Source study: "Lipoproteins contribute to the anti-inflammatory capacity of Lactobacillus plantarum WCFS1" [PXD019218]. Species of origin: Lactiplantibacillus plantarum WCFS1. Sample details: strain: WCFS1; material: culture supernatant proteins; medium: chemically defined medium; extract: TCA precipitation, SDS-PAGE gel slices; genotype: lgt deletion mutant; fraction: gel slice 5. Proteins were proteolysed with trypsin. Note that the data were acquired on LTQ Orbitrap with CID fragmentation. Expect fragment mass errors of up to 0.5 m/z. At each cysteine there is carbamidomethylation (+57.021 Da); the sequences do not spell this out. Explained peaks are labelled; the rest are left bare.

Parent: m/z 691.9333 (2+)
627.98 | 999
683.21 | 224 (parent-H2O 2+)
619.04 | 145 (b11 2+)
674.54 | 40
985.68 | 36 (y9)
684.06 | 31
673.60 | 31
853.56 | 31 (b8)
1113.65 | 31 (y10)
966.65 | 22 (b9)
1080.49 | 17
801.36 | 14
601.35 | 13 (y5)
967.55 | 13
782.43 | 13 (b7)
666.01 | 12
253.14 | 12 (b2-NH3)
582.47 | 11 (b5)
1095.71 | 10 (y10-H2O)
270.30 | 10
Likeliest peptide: IRQALSLAINRK
ID confidence: 0.99
Mods: none
Calculated monoisotopic mass: 1381.8518 Da
Precursor error: +0.2 ppm
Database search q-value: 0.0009
From protein: Oligopeptide ABC transporter, substrate binding protein (oppA, F9UN51)
Residues: 313-324
Organism: Lactiplantibacillus plantarum
Residues the ladder does not order: I1-R2, A4-L5, S6-L7, N10-R11